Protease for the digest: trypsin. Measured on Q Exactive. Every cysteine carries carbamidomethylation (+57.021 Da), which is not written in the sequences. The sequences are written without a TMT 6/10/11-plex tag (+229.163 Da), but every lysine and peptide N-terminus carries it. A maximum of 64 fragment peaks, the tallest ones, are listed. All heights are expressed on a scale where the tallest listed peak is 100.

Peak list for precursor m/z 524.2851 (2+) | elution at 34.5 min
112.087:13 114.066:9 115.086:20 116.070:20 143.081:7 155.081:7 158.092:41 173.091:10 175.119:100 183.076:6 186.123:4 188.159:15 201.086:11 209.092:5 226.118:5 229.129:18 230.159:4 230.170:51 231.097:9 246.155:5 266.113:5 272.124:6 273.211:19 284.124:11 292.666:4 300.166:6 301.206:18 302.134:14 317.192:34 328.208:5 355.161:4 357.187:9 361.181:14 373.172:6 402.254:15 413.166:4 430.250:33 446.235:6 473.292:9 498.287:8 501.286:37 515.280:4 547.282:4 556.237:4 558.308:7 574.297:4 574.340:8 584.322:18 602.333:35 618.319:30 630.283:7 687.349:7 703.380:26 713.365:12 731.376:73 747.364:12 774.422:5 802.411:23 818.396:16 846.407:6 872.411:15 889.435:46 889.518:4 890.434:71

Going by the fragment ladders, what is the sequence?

The precursor's neutral mass is 1046.556 Da, given m/z 524.2851 and charge 2+.

The y series goes from the C-terminus, and its starting value is water plus a proton (19.018):
y1 175.119: +156.101 = R
y2 246.155: +71.036 = A
y3 317.192: +71.037 = A
y4 446.235: +129.043 = E
y5 547.282: +101.047 = T
y6 618.319: +71.037 = A
y7 747.364: +129.045 = E
Subtracting the last y ion from MH+: 300.20 = A with the terminal +229.16

b ions: N-terminus first, starting mass one proton (1.007):
b1 301.206: +300.199 = A with the terminal +229.16
b2 430.250: +129.044 = E
b3 501.286: +71.036 = A
b4 602.333: +101.047 = T
b5 731.376: +129.043 = E
b6 802.411: +71.035 = A
MH+ - H2O - last b ion: 227.14 = a gap consistent with A + R, or L/I + N, or Q + V

The spectrum matches AEATEAAR, whose calculated mass is 1046.556 Da.

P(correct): 99%
Explained peaks:
- y1, 175.119
- y2, 246.155
- y3, 317.192
- y4, 446.235
- y5, 547.282
- y6, 618.319
- y7, 747.364
- b1, 301.206
- b2, 430.250
- b3, 501.286
- b4, 602.333
- b5, 731.376
- b6, 802.411
- y1-17, 158.092
- y2-17, 229.129
- y3-17, 300.166
- b4-18, 584.322
- b5-18, 713.365
- a1, 273.211
- a2, 402.254
- a3, 473.292
- a4, 574.340
- a5, 703.380
- a6, 774.422
- p-18^2, 515.280
- AA-28 internal, 115.086
- AA internal, 143.081
- AT-18 internal, 155.081
- AT internal, 173.091
- EA-18 internal, 183.076
- EA internal, 201.086
- TE internal, 231.097
- EAA internal, 272.124
- EAT-18 internal, 284.124
- EAT internal, 302.134
- ATEA internal, 373.172
- imm R-17, 112.087
- tag ion, 230.170